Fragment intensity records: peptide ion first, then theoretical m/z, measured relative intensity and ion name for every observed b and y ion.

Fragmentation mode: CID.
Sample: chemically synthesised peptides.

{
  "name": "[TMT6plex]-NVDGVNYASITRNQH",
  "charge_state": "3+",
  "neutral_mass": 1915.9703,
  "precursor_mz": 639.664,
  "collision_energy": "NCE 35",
  "mz": [277.643, 328.167, 344.213, 384.709, 398.178, 428.225, 443.282, 463.744, 545.275, 554.279, 558.308, 602.297, 615.330, 655.327, 680.342, 714.398, 760.407, 768.411, 787.390, 817.428, 828.441, 855.443, 881.458, 926.480, 991.505, 1062.542, 1089.544, 1149.574],
  "int": [1, 2, 2, 2, 1, 6, 2, 4, 5, 6, 13, 3, 13, 20, 4, 16, 12, 10, 1, 6, 37, 32, 100, 12, 5, 3, 2, 2],
  "label": ["y4++", "y5++", "b1", "y6++", "y3", "y7++", "b2", "y8++", "y9++", "y4", "b3", "y10++", "b4", "y5", "y12++", "b5", "b12++", "y6", "y14++", "b13++", "b6", "y7", "b14++", "y8", "b7", "b8", "y9", "b9"]
}

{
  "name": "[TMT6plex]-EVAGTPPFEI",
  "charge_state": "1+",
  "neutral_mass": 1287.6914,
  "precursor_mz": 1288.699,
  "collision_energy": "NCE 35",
  "mz": [359.213, 458.281, 505.266, 529.318, 586.340, 602.318, 687.387, 703.366, 784.440, 831.425, 930.493, 1028.561, 1157.604],
  "int": [2, 15, 2, 21, 22, 74, 100, 2, 2, 2, 2, 13, 61],
  "label": ["b1", "b2", "y4", "b3", "b4", "y5", "b5", "y6", "b6", "y8", "y9", "b8", "b9"]
}

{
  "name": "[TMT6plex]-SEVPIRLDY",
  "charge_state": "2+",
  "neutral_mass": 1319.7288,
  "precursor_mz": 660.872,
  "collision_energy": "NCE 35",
  "mz": [317.202, 446.245, 456.279, 512.821, 545.313, 570.335, 755.450, 776.430, 875.499, 1004.541],
  "int": [2, 13, 12, 3, 15, 100, 5, 8, 8, 2],
  "label": ["b1", "b2", "b6++", "b7++", "b3", "b8++", "b5", "y6", "y7", "y8"]
}

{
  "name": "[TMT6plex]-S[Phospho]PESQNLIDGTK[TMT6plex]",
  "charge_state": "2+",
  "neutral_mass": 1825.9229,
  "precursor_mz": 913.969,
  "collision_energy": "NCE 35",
  "mz": [376.276, 397.169, 477.323, 534.345, 602.840, 623.264, 649.372, 710.296, 715.888, 762.456, 838.355, 875.540, 952.397, 989.583, 1065.482, 1117.641, 1178.566, 1204.673, 1293.593, 1430.769],
  "int": [13, 27, 3, 100, 1, 16, 17, 1, 3, 11, 4, 10, 3, 12, 7, 6, 12, 21, 57, 57],
  "label": ["y1", "b1", "y2", "y3", "y9++", "b3", "y4", "b4", "y11++", "y5", "b5", "y6", "b6", "y7", "b7", "y8", "b8", "y9", "b9", "y11"]
}

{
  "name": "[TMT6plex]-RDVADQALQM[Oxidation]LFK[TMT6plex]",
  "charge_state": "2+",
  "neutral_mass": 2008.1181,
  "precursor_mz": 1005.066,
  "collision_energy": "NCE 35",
  "mz": [376.276, 501.298, 523.344, 786.431, 1098.610, 1223.702, 1226.669, 1508.834, 1633.857],
  "int": [15, 4, 4, 100, 4, 50, 4, 4, 8],
  "label": ["y1", "b2", "y2", "b5", "b8", "y8", "b9", "y11", "b12"]
}

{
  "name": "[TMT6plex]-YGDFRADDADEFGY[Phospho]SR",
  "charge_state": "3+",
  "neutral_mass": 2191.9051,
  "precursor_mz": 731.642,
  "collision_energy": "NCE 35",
  "mz": [393.234, 434.729, 450.255, 470.248, 505.181, 527.761, 562.202, 565.282, 585.275, 620.793, 678.307, 709.271, 712.350, 741.288, 742.828, 814.823, 816.362, 838.313, 844.873, 868.451, 900.847, 953.340, 966.388, 1009.904, 1024.377, 1139.404, 1325.468],
  "int": [2, 3, 1, 1, 1, 16, 4, 74, 23, 3, 18, 10, 3, 1, 3, 100, 24, 6, 2, 2, 2, 3, 4, 3, 15, 8, 1],
  "label": ["b1", "b5++", "b2", "b6++", "y3", "b7++", "y4", "b3", "b8++", "b9++", "b10++", "y5", "b4", "y12++", "b11++", "y13++", "b12++", "y6", "b13++", "b5", "y15++", "y7", "b14++", "b15++", "y8", "y9", "y11"]
}

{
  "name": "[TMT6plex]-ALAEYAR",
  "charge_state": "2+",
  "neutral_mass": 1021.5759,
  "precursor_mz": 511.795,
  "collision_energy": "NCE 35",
  "mz": [175.119, 246.156, 301.207, 409.219, 414.291, 485.328, 538.262, 609.299, 614.371, 722.383, 777.434, 848.472],
  "int": [18, 2, 15, 56, 13, 18, 3, 14, 100, 24, 39, 34],
  "label": ["y1", "y2", "b1", "y3", "b2", "b3", "y4", "y5", "b4", "y6", "b5", "b6"]
}

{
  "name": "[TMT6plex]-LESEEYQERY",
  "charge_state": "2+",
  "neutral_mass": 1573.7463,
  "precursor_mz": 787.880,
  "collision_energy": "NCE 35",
  "mz": [338.182, 343.254, 444.198, 467.225, 472.297, 559.329, 595.283, 688.371, 697.344, 758.347, 817.414, 887.389, 980.477, 1016.432, 1103.464, 1108.536, 1232.507, 1237.579],
  "int": [8, 6, 4, 4, 15, 5, 6, 27, 100, 24, 36, 10, 13, 4, 15, 12, 12, 14],
  "label": ["y2", "b1", "y6++", "y3", "b2", "b3", "y4", "b4", "b9++", "y5", "b5", "y6", "b6", "y7", "y8", "b7", "y9", "b8"]
}

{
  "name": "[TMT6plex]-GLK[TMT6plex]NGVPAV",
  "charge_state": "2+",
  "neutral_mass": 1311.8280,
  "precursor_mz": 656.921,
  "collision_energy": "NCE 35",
  "mz": [286.176, 287.192, 436.292, 464.803, 514.337, 562.863, 598.382, 757.534, 871.577, 913.567, 928.598, 1027.666],
  "int": [8, 2, 3, 9, 100, 4, 26, 1, 1, 1, 2, 27],
  "label": ["y3", "b1", "b4++", "b5++", "b6++", "b7++", "b8++", "b3", "b4", "y7", "b5", "b6"]
}

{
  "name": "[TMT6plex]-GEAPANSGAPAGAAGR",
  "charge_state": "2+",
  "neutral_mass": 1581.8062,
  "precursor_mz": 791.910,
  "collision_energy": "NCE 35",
  "mz": [287.192, 303.178, 374.215, 416.234, 431.236, 487.271, 502.273, 548.778, 584.324, 599.326, 655.361, 670.363, 727.385, 769.404, 814.417, 856.436, 913.458, 928.460, 984.495, 999.497, 1081.548, 1096.549, 1152.585, 1167.587, 1209.606, 1280.643, 1296.629, 1351.680, 1408.702],
  "int": [10, 2, 2, 72, 5, 50, 2, 1, 6, 35, 12, 6, 16, 19, 15, 9, 17, 14, 53, 8, 1, 100, 6, 41, 3, 5, 5, 3, 8],
  "label": ["b1", "y3", "y4", "b2", "y5", "b3", "y6", "y13++", "b4", "y7", "b5", "y8", "y9", "b6", "y10", "b7", "b8", "y11", "b9", "y12", "b10", "y13", "b11", "y14", "b12", "b13", "y15", "b14", "b15"]
}